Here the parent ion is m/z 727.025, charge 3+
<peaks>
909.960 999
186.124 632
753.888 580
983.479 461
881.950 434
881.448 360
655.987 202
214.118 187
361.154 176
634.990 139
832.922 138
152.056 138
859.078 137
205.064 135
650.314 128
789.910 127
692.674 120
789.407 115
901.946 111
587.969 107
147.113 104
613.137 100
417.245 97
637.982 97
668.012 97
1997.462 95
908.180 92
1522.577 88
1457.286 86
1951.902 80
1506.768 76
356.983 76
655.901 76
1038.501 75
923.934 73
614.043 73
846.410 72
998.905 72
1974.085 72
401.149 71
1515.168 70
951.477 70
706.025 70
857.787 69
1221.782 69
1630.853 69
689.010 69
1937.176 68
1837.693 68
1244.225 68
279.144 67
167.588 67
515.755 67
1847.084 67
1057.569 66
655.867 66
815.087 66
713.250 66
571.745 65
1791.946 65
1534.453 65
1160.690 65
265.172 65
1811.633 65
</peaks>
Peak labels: y(1) (147.113), a(2) (186.124), int M[Oxidation]G (205.064), b(2) (214.118), b(3) (361.154), b(4)-17 (401.149), y(4) (417.245), y(18)(3+) (655.987), y(19)(3+) (689.010), y(13)(2+) (753.888), y(14)(2+) (789.407), y(14)(2+) isotope (789.910), y(15)(2+) (832.922), y(16)(2+) (881.448), y(16)(2+) isotope (881.950), y(17)(2+) (909.960), y(18)-64(2+) (951.477), y(18)(2+) (983.479), y(13) (1506.768)
Putative IDs:
- NVM[Oxidation]GPSAPFTNRPDYVAAQK 0.90
Calculated monoisotopic mass: 2178.0528 Da
From protein: Uncharacterized protein (CHLRE_08g365692v5, A0A2K3DGU2)
Order not fixed by the main ion series: P8-V16, A17-Q19

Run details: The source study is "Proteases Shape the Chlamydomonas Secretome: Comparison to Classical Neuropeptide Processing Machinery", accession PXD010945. The sample material stems from Chlamydomonas reinhardtii. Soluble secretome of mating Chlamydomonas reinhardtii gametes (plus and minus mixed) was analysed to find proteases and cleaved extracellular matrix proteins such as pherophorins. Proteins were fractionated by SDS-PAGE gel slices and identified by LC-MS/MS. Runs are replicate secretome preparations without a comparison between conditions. Recorded for this sample: material: soluble secretome of mating gametes; extract: SDS-PAGE gel slice, tryptic digest. The digest was prepared with trypsin. Instrument of acquisition: Orbitrap Fusion.